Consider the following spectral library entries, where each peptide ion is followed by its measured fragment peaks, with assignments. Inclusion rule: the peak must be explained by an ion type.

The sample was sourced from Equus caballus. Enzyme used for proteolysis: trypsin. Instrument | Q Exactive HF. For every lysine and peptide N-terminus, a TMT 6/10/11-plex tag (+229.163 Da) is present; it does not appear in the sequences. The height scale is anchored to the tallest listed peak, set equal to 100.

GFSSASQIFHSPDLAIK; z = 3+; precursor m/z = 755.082
110.072 100 immonium H
120.081 50 immonium F
230.170 59 cleaved tag
376.275 53 y1
489.359 21 y2
560.397 17 y3
608.324 10 b4
673.480 17 y4
679.361 15 b5
766.391 10 b6
788.506 6 y5
866.454 9 a7
885.560 34 y6
894.451 43 b7
972.591 13 y7
1007.535 22 b8
1154.603 15 b9
1155.606 18 b9 13C
Estimated confidence: almost certain

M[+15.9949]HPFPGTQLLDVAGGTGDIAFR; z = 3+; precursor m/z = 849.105
110.072 7 immonium H
120.081 6 immonium F
155.081 14 PG internal
175.119 30 y1
229.118 6 LD internal
230.113 9 TQ internal
230.170 16 cleaved tag
238.118 22 PGT-18 internal
256.129 14 PGT internal
305.160 9 y2-17
322.187 6 y2
376.197 6 y3-17
377.205 21 b1
379.696 26 b4(2+)
384.187 47 PGTQ internal
393.224 12 y3
450.265 41 b2-64
456.733 8 b6(2+)
486.269 10 a2
497.271 15 PGTQL internal
498.251 22 b7-18(2+)
506.308 70 y4
507.258 9 b7(2+)
514.264 67 b2
562.281 30 b8-18(2+)
571.286 48 b8(2+)
627.828 19 b9(2+)
678.356 10 y6
694.386 64 b4-64
730.390 23 a4
741.883 20 b11(2+)
758.384 100 b4
779.404 8 y7
836.425 18 y8
893.446 76 y9
964.483 88 y10
995.495 9 b7-18
1063.552 41 y11
1178.579 49 y12
1291.663 29 y13
1404.746 11 y14
Estimated confidence: almost certain

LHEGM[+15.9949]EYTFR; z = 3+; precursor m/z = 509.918
110.072 100 immonium H
112.087 3 immonium R-17
120.081 15 immonium F
136.076 16 immonium Y
158.092 8 y1-17
169.061 3 EG-18 internal
175.119 29 y1
187.071 3 EG internal
221.128 6 TF-28 internal
230.170 42 cleaved tag
240.660 26 b2(2+)
247.107 4 YT-18 internal
249.123 3 TF internal
265.117 4 YT internal
267.108 3 HE internal
305.160 9 y2-17
305.181 17 b3(2+)
315.259 22 a1
322.187 12 y2
324.686 4 b4-18(2+)
333.692 33 b4(2+)
343.254 56 b1
406.208 5 y3-17
407.209 7 b5(2+)
423.234 21 y3
452.318 13 a2
480.313 43 b2
581.361 3 a3
586.298 27 y4
609.354 5 b3
666.376 7 b4
697.329 9 y5-18
715.340 18 y5
798.377 7 y6-64
855.398 17 y7-64
984.442 5 y8-64
Estimated confidence: almost certain

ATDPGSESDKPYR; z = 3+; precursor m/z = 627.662
158.092 4 y1-17
175.119 25 y1
230.170 58 cleaved tag
233.128 5 PY-28 internal
242.113 4 PGS internal
261.122 3 PY internal
273.212 7 a1
301.207 13 b1
396.750 65 y4(2+)
402.254 4 b2
418.208 7 y3-17
435.234 12 y3
454.264 4 y5(2+)
497.779 6 y6(2+)
499.270 4 b3-18
517.282 100 b3
560.323 3 SDK internal
573.215 4 PGSESD internal
621.660 5 precursor-18(3+)
671.356 6 b5
673.848 4 y10-18(2+)
674.346 7 y10-17(2+)
682.854 76 y10(2+)
723.878 7 b10(2+)
730.392 3 a6
758.388 5 b6
775.466 5 y4-17
792.492 9 y4
1089.491 12 b9
1267.641 4 y9
1364.698 5 y10
Estimated confidence: almost certain

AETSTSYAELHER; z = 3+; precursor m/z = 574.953
110.072 23 immonium H
136.076 100 immonium Y
175.119 29 y1
201.087 6 AE internal
207.113 5 YA-28 internal
221.114 10 y3(2+)
223.107 14 SY-28 internal
230.170 24 cleaved tag
235.107 3 YA internal
251.102 4 SY internal
251.150 7 LH internal
267.108 8 HE internal
273.211 4 a1
277.656 5 y4(2+)
301.207 9 b1
304.161 14 y2
333.172 7 y5-18(2+)
342.181 7 y5(2+)
377.696 4 y6(2+)
380.192 7 ELH internal
402.255 9 a2
424.193 12 y3-17
430.250 30 b2
441.221 23 y3
451.230 3 AELH internal
503.302 16 a3
513.286 8 b3-18
531.297 26 b3
554.305 34 y4
590.334 6 a4
600.319 19 b4-18
618.329 25 b4
665.336 5 y5-18
683.348 37 y5
691.381 8 a5
701.367 16 b5-18
719.377 18 b5
737.357 4 y6-17
754.384 49 y6
778.414 7 a6
788.398 24 b6-18
806.409 27 b6
917.446 15 y7
1004.478 12 y8
1169.553 3 b9
Estimated confidence: almost certain

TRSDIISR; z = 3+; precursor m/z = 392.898
112.087 23 immonium R-17
158.092 30 y1-17
175.119 97 y1
201.123 7 IS internal
230.170 85 cleaved tag
244.164 12 b2(2+)
245.124 20 y2-17
262.151 34 y2
331.218 13 b1
345.192 100 b4(2+)
375.235 45 y3
386.897 11 precursor-18(3+)
401.734 19 b5(2+)
458.276 8 b6(2+)
470.289 10 b2-17
488.319 35 y4
557.321 6 b3-17
603.347 10 y5
672.351 32 b4-17
690.378 10 y6
Estimated confidence: almost certain